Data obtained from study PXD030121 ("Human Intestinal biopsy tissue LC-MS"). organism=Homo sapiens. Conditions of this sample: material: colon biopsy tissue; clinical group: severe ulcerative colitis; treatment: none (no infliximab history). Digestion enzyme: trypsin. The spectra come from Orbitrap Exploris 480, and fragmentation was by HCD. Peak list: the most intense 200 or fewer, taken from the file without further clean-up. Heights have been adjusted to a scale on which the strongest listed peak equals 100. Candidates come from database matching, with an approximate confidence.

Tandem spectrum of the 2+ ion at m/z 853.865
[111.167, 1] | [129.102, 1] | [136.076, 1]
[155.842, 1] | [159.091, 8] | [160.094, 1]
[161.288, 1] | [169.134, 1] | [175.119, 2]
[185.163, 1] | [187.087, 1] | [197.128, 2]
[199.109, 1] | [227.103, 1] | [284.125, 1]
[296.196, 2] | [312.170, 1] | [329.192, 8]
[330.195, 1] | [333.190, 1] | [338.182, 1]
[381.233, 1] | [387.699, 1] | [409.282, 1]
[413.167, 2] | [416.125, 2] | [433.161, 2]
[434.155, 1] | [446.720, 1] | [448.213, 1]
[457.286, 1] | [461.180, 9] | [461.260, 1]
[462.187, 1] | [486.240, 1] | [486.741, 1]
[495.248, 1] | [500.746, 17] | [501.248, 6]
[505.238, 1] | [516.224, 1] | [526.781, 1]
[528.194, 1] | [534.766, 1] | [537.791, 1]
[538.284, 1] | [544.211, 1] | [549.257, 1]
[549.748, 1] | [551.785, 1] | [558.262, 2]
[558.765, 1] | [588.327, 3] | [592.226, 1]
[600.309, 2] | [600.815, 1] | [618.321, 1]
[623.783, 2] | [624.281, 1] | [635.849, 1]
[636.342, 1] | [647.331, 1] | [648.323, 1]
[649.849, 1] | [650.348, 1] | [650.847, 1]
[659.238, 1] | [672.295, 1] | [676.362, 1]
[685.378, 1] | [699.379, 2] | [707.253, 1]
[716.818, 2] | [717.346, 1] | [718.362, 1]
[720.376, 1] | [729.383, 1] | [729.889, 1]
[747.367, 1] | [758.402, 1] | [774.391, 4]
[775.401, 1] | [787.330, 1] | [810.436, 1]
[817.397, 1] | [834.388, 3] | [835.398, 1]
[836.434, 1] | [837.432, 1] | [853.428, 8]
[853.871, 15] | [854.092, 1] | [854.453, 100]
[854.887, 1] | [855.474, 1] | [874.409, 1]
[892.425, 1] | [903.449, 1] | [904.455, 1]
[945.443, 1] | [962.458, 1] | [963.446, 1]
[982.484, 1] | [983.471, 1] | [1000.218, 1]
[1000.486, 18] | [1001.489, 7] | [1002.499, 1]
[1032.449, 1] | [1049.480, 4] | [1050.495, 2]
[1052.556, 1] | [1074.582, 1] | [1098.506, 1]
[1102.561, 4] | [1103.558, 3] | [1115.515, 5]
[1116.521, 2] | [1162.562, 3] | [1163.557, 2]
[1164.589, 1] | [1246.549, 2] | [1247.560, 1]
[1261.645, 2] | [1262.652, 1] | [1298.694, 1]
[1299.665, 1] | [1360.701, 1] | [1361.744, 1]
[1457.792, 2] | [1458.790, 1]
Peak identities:
175.119	y1 +R
329.192	y3 +PG
457.286	y4 +K
588.327	y5 +M
774.391	y7 +GE
387.699	y7^2
1000.486	y9 +PE
500.746	y9^2
1115.515	y10 +D
558.262	y10^2
1246.549	y11 +M
623.783	y11^2
716.818	y12^2 +W
461.180	b3 +[Glu->pyro-Glu]-EYW
592.226	b4 +M
707.253	b5 +D
312.170	y3-NH3
982.484	y9-H2O
983.471	y9-NH3
549.257	y10-H2O^2
549.748	y10-NH3^2
853.871	prec^2
199.109	int(PE-CO)
227.103	int(PE)
284.125	int(PEG)
413.167	int(PEGE)
486.240	int(EMKP)
136.076	imm. Y
159.091	imm. W
160.094	imm. W+i
330.195	y3+i
462.187	b3+i
501.248	y9^2+i
558.765	y10^2+i
624.281	y11^2+i
775.401	y7+i
1001.489	y9+i
1002.499	y9+2i
1116.521	y10+i
1247.560	y11+i
Putative peptide: [Glu->pyro-Glu]-EYWMDPEGEMKPGR
Reliability: moderate
Measured neutral mass: 1705.715 Da